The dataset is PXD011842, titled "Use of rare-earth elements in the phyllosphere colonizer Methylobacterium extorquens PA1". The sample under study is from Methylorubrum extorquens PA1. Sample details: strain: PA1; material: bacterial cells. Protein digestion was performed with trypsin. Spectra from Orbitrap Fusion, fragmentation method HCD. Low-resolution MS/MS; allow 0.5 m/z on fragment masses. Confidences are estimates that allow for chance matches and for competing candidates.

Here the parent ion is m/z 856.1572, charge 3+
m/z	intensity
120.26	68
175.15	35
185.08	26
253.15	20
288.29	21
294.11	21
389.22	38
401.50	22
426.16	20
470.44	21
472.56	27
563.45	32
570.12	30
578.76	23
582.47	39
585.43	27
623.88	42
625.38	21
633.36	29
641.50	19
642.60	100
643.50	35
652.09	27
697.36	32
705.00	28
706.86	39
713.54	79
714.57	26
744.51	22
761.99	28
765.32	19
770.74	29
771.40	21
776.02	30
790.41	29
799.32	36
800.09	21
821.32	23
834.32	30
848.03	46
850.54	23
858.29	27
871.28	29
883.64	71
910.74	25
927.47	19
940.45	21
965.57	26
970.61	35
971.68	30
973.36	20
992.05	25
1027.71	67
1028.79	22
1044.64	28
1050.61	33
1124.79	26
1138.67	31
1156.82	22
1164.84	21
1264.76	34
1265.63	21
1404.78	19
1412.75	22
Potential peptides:
* LRPPVVIC[Carbamidomethyl]DLTFQGSGLAGLALIR | confident
Modifications: carbamidomethylation on C8
Cleavages seen: 14 of 23
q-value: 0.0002
Neutral mass: 2565.450 Da
Residues the ladder does not order: L1-V5, V6-D9, L20-L22
Peak labels:
F immonium: 120.26
y1: 175.15
b2-17: 253.15
y2: 288.29
b5: 563.45
y12^2+: 578.76
b10^2+: 582.47
y5: 585.43
y6-17: 625.38
y6: 642.60
y6 isotope: 643.50
y13^2+: 652.09
b12^2+: 706.86
y7: 713.54
y7 isotope: 714.57
b13^2+: 770.74
b14^2+: 799.32
p-18^3+: 850.54
b16^2+: 871.28
y9: 883.64
b17^2+: 927.47
y10: 970.61
y11: 1027.71
y11 isotope: 1028.79
b9: 1050.61
b11: 1264.76
b11 isotope: 1265.63